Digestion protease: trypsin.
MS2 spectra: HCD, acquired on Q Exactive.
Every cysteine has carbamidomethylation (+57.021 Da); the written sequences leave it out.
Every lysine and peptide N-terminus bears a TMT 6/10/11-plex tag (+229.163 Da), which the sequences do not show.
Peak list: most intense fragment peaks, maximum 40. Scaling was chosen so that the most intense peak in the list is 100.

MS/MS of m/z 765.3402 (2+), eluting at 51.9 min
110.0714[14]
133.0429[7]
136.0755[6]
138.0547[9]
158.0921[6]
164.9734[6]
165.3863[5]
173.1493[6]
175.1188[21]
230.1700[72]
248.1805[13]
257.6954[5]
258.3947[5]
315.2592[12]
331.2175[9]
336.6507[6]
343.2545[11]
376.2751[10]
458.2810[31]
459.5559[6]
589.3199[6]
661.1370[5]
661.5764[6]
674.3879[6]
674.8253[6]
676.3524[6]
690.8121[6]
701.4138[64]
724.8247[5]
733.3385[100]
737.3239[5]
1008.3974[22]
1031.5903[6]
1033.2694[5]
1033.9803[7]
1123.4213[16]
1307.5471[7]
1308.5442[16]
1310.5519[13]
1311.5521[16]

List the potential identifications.
IDMSSNNGCM(ox)R
Probability: 0.98

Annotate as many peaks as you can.
133.0429,immonium C(cam)
158.0921,y(1)-NH3
175.1188,y(1)
230.1700,cleaved tag
315.2592,a(1)
343.2545,b(1)
458.2810,b(2)
589.3199,b(3)
676.3524,b(4)
733.3385,parent-CH4SO(2+)
1008.3974,y(9)-CH4SO
1123.4213,y(10)-CH4SO

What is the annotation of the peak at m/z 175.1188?
m/z 175.1188, ion y(1), the last residue (R), charge 1+.

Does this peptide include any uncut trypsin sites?
None were missed.

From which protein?
Bifunctional glutamate/proline--tRNA ligase (Eprs1, Q8CGC7), residues 342 to 352.

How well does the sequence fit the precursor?
m/z calculated: 765.3390. Resulting error: +1.5 ppm.